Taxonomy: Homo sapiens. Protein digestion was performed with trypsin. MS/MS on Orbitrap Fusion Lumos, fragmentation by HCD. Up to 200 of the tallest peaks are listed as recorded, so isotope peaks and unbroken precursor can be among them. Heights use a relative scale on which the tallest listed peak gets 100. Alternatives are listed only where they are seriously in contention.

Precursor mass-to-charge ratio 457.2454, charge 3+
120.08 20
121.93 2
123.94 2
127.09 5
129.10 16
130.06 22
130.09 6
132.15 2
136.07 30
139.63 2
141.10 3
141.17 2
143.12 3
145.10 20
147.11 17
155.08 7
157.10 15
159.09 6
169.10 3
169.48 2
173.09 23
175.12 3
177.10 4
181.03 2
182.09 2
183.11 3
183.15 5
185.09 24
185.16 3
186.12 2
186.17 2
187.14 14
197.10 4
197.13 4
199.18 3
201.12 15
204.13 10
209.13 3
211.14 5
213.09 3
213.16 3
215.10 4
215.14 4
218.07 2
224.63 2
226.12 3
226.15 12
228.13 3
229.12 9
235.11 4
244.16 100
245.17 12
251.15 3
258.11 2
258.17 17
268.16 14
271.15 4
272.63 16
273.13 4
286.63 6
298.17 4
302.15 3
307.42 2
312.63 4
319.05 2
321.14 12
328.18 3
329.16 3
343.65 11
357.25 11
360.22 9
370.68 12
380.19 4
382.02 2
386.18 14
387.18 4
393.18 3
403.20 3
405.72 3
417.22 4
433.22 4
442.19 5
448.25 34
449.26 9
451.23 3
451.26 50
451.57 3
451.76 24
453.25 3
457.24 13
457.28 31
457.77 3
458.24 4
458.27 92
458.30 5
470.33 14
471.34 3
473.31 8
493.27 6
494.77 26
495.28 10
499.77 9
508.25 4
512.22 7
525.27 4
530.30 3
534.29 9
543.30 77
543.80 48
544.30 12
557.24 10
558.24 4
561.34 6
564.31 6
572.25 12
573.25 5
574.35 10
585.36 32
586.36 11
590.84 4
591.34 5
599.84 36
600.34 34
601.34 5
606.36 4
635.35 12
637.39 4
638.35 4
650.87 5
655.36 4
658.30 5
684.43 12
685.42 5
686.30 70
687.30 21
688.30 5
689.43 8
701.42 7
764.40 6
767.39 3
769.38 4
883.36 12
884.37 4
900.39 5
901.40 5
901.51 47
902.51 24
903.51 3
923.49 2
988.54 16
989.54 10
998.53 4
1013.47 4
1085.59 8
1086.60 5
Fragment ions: {"147.11": "y1+", "244.16": "y2+", "357.25": "y3+", "470.33": "y4+", "585.36": "y5+", "684.43": "y6+", "271.15": "b2+", "386.18": "b3+", "572.25": "b4+", "286.63": "b4++", "686.30": "b5+", "343.65": "b5++", "393.18": "b6++", "900.39": "b7+", "1013.47": "b8+", "129.10": "y1-H2O+", "130.09": "y1-NH3+", "226.15": "y2-H2O+", "883.36": "b7-NH3+", "442.19": "b7-NH3++", "658.30": "a5+", "451.57": "parent-NH3+++", "328.18": "int. VDL", "159.09": "immonium W", "245.17": "y2+ isotope", "387.18": "b3+ isotope", "471.34": "y4+ isotope", "573.25": "b4+ isotope", "586.36": "y5+ isotope", "685.42": "y6+ isotope", "687.30": "b5+ isotope", "688.30": "b5+ 2nd isotope", "884.37": "b7-NH3+ isotope"}
Assignment: [Carbamidomethyl]-GRDWNVDLIPK
Match confidence: possible
Other possibilities: GRD[Carbamidomethyl]WNVDLIPK (unlikely)
The site of the modification is ambiguous.
Observed mass: 1368.714 Da